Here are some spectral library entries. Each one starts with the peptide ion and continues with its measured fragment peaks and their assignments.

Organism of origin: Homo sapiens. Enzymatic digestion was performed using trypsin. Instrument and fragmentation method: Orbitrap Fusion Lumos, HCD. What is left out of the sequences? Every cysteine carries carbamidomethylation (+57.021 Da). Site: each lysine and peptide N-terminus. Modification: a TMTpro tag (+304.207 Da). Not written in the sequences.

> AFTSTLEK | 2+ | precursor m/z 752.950
  178.409;999
  1344.750;783
  1349.767;730
  1343.752;725
  1348.763;528
  376.252;526 = b1
  451.320;487 = y1
  1054.574;455 = b7
  1347.760;437
  523.320;336 = b2
  982.574;317 = y6
  230.170;314
  881.525;306 = y5
  1129.641;303 = y7
  580.363;293 = y2
  624.368;281 = b3
  925.531;280 = b6
  812.447;280 = b5
  1342.758;238
  693.447;235 = y3
  305.214;222 = tag ion
  178.403;204
  711.400;195 = b4
  794.494;193 = y4
  1200.678;161
  1275.723;148
  743.941;143 = p-H2O++
  794.437;131 = b5-H2O
  233.180;115
  348.257;114 = a1
  907.521;114 = b6-H2O
  1326.736;106
  1272.715;80
  388.288;80
  1332.750;76
  480.220;72
  495.325;71 = a2
  1072.582;69
  232.177;65
  1325.742;63
  1331.756;63
  418.298;61
  897.537;59 = a6
  1330.748;54
  730.935;52
  699.418;51
  784.454;48 = a5
  1329.745;46
  693.389;43 = b4-H2O
  596.373;41 = a3
  540.332;41
  536.763;40
  1036.564;39 = b7-H2O
  1120.605;39
  1026.580;38 = a7
  178.399;36
  1257.706;34
  552.313;34
  539.329;33
  969.506;31
  179.169;29
  1314.737;29
  683.407;28 = a4
  175.119;28
Assignment confidence: very high

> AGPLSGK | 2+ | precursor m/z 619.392
  1077.639;999
  1076.641;899
  1082.655;853
  862.531;657 = y6
  1081.652;648
  376.252;506 = b1
  1080.648;487
  178.406;439
  595.374;390 = y3
  805.510;308 = y5
  1075.647;280
  433.273;261 = b2
  508.342;256 = y2
  643.410;256 = b4
  230.170;250
  933.568;230
  305.214;212 = tag ion
  1008.611;197
  730.442;181 = b5
  451.321;170 = y1
  821.432;144
  348.256;138 = a1
  233.180;112
  1005.603;108
  615.415;108 = a4
  587.855;96
  787.463;80 = b6
  1059.622;74
  232.177;66
  1082.554;62
  701.395;53
  1064.639;48
  404.283;48
  178.412;48
  1076.536;45
  708.456;41 = y4
  1080.547;41
  388.288;41
  610.386;40 = p-H2O++
  707.414;40
  1058.630;36
  1063.638;35
  1049.540;34
  702.447;34 = a5
  706.408;33
  179.170;31
  1062.628;30
  1015.567;29
  173.149;29
  835.411;29
  520.305;28
  248.194;28
  920.499;28
  844.522;28 = y6-H2O
  712.430;26 = b5-H2O
  854.496;26
  558.324;26
  119.736;25
  705.404;25
  1047.615;25
  1004.611;25
  691.395;25
  782.419;24
  119.625;24
Assignment confidence: very high

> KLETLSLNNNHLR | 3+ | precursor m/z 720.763
  178.409;999
  1000.573;651
  1003.080;487
  1000.075;265
  178.403;216
  715.422;210 = p-NH3+++ isotope
  992.063;152
  715.090;129 = p-NH3+++
  175.119;125 = y1
  967.505;125 = y8
  1182.638;121 = y10 isotope
  1424.767;107 = y12 isotope
  490.325;89 = b3++
  1181.637;86 = y10
  1423.763;83 = y12
  929.036;81
  230.170;78
  767.389;72 = y6
  1080.588;67 = y9
  994.068;66
  640.906;65 = b6++
  966.559;64
  1311.683;60 = y11 isotope
  1310.677;60 = y11
  540.849;57 = b4++
  991.565;56
  369.261;54 = b1++
  1285.647;54
  869.013;52 = b10++ isotope
  999.575;51
  1820.995;49
  1016.074;49
  1841.001;49
  1850.029;48
  1015.073;47
  1280.627;47
  880.473;47 = y7
  305.214;45 = tag ion
  965.055;45
  233.180;44
  1839.004;41
  649.875;39
  868.516;38 = b10++
  178.399;37
  811.994;36
  937.542;36
  425.803;34 = b2++
  754.472;32 = b8++
  110.071;32 = imm H
  597.391;32 = b5++
  1283.639;30
  714.760;29 = p-H2O+++
  583.396;29
  476.326;29
  425.261;28 = y3
  985.558;28
  1847.026;28
  1838.007;27
  700.752;27
  539.304;27 = y4
  697.449;26 = b7++
  576.381;25
  709.743;23
  964.553;22
Assignment confidence: very high

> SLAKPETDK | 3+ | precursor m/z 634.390
  178.410;999
  871.012;485
  873.520;420
  893.490;414 = y5
  178.403;405
  451.320;325 = y1
  873.018;302
  870.514;295
  617.394;227
  230.170;191
  504.839;184 = b4++
  504.310;149
  305.214;143 = tag ion
  1107.679;140
  1106.684;140
  870.016;124
  1112.700;120
  576.368;107 = b3
  433.273;88
  725.924;84 = b8++
  853.551;82
  772.471;81
  798.975;80
  1111.698;75
  603.380;72
  110.071;69
  665.451;66
  1590.915;66
  233.180;66
  667.396;64 = y3
  1592.910;64
  1821.699;63
  771.468;62
  836.495;61
  1110.698;60
  1580.877;60
  1008.668;59 = b4
  652.439;59
  1578.885;59
  388.288;58
  651.437;58
  619.409;57
  847.537;52
  392.246;50 = b1
  552.369;50
  755.461;46 = y8++
  929.490;45
  834.994;44
  1588.916;44
  1586.899;44
  698.917;44 = y7++
  561.334;42
  175.119;41
  1576.890;40
  716.465;40
  276.215;39
  851.546;39
  663.402;38 = y6++
  564.404;38
  744.475;36
  589.401;36
  764.520;35
  199.786;35
  963.615;34
Assignment confidence: very high

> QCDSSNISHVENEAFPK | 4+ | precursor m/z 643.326
  548.373;999 = y2
  274.690;710 = y2++
  178.410;609
  120.081;605 = imm F
  451.320;413 = y1
  902.907;372 = b13++
  178.403;236
  938.927;192 = b14++ isotope
  781.866;184 = b11++ isotope
  838.386;183 = b12++
  781.365;170 = b11++
  667.310;164 = b9++
  658.304;156 = b9-H2O++
  938.426;150 = b14++
  1196.552;141 = b8
  716.843;133 = b10++
  996.436;111 = b6
  110.071;97 = imm H
  708.330;95 = b3
  1109.519;94 = b7
  433.273;94 = b1
  1178.542;77 = b8-H2O
  653.311;70
  888.910;67
  695.441;57 = y3
  348.224;53 = y3++
  894.399;44 = b13-NH3++
  522.357;43
  929.918;42 = b14-NH3++
  305.214;40 = tag ion
  696.294;36
  1131.558;33
  547.371;33
  772.857;32 = b11-NH3++
  388.288;32
  178.399;32
  230.170;31
  893.902;31 = b13-H2O++
  795.363;29 = b4
  702.846;29
  1821.033;28
  398.185;28
  415.737;27
  880.908;27
  593.304;27 = b2
  824.390;26
  555.765;25
  882.395;25 = b5
  609.262;24
  555.265;22
  924.427;22
  829.877;21 = b12-NH3++
  217.139;21
  567.251;20
  598.780;20
  1130.559;20
  324.166;19 = int(SHV)
  453.208;19 = int(SHVE)
  1081.526;19 = a7
  322.241;19
  920.519;18
  244.092;18 = int(EN)
  120.084;18
  707.838;17 = b10-H2O++
Assignment confidence: very high